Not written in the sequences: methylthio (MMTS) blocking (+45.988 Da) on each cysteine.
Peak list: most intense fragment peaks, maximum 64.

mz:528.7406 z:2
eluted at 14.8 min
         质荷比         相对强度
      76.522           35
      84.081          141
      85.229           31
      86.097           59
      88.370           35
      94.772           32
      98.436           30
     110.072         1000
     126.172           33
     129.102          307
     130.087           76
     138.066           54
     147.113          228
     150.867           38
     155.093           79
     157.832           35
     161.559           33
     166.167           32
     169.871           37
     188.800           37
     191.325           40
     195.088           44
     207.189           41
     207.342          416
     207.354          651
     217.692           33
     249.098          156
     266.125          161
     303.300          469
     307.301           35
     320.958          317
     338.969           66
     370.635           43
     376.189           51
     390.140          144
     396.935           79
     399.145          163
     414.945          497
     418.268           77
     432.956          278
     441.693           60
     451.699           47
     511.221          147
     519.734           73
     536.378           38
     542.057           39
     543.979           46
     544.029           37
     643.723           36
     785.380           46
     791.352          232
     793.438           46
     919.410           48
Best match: HQSCHTGIK (confident, 99%)
Calculated mass: 1055.4641 Da
Mass error: +2.4 ppm
Share of listed intensity explained: 42%
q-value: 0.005
From protein: Vascular endothelial zinc finger 1 (Vezf1, Q9Z162)
Protein positions: 92-100
Interpreted peaks:
y1 +K 147.11
y4 +TGI 418.27
y7 +SCH 791.35
y8 +Q 919.41
b2 +HQ 266.13
b6^2 370.64
b7^2 +G 399.15
y1-18 129.10
y1-17 130.09
y8-17^2 451.70
b2-17 249.10
b7-18^2 390.14
precursor-18^2 519.73
K-17 immonium 84.08
L/I immonium 86.10
H immonium 110.07

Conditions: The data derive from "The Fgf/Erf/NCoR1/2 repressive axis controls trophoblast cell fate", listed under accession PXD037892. The sample was prepared from Mus musculus. Conditions of this sample: strain: TSGFP trophoblast stem cell line; material: trophoblast stem cells; genotype: Tbl1x-3xFlag overexpression; treatment: PD0325901; dose: 3 µM; extract: anti-FLAG co-immunoprecipitation of nuclear extract, on-bead digest; method: Q Exactive HF. Digestion was done with trypsin. Precursor fragmentation: HCD.